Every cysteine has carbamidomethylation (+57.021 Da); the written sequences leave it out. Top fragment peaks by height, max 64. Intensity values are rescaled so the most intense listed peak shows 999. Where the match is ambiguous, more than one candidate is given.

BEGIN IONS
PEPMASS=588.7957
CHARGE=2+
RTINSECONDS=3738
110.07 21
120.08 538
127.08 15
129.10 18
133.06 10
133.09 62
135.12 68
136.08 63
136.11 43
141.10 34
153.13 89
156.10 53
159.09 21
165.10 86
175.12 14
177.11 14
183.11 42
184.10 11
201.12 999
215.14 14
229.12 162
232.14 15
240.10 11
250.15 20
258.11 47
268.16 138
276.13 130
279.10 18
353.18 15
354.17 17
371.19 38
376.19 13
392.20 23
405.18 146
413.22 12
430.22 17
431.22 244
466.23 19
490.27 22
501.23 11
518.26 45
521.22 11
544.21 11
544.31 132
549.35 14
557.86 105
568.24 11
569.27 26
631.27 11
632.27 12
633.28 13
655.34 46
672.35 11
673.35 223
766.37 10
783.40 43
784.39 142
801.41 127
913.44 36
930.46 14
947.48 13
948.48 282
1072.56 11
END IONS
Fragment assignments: y1 = 153.13, y2 = 268.16, y3 = 431.22, y4 = 544.31, y5 = 673.35, y6 = 801.41, y7 = 948.48, b2 = 229.12, b3 = 376.19, y1-H2O = 135.12, y1-NH3 = 136.11, y2-H2O = 250.15, y3-H2O = 413.22, y5-H2O = 655.34, y6-H2O = 783.40, y6-NH3 = 784.39, y7-H2O = 930.46, y7-NH3++ = 466.23, a2 = 201.12, QE-H2O internal = 240.10, QE internal = 258.11, FQ internal = 276.13, YD internal = 279.10, QEI-H2O internal = 353.18, QEI internal = 371.19, FQE internal = 405.18, IFQE internal = 518.26, EIYD internal = 521.22, Imm-F = 120.08, Imm-Y = 136.08
First choice: DIFQEIYDK(+6.02)
Chance of being right: 0.99
Modified residues: a heavy SILAC label on K9; Molecular formula: C48[13C]6H79N11O18; Error: -3.2 ppm; Share of listed intensity explained: 83%; Backbone bonds with an ion: 7 of 8; From protein: Isocitrate dehydrogenase [NADP] cytoplasmic (Idh1, O88844); Protein positions: 225-233; Organism: Mus musculus; Neutral mass: 1175.577 Da; Residues whose order the peaks leave open: D1-I2

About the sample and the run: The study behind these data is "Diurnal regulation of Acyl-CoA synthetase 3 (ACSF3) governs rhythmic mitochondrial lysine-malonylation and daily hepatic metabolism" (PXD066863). Sample: Mus musculus. Conditions of this sample: material: liver; genotype: Acsf3 knockdown (sh-Acsf3); time: 21 hour; extract: anti-malonyl-lysine antibody enrichment; spike-in: heavy SILAC liver reference mix. The proteins were cleaved with trypsin. Fragmentation by HCD; spectra measured on Orbitrap Exploris 480.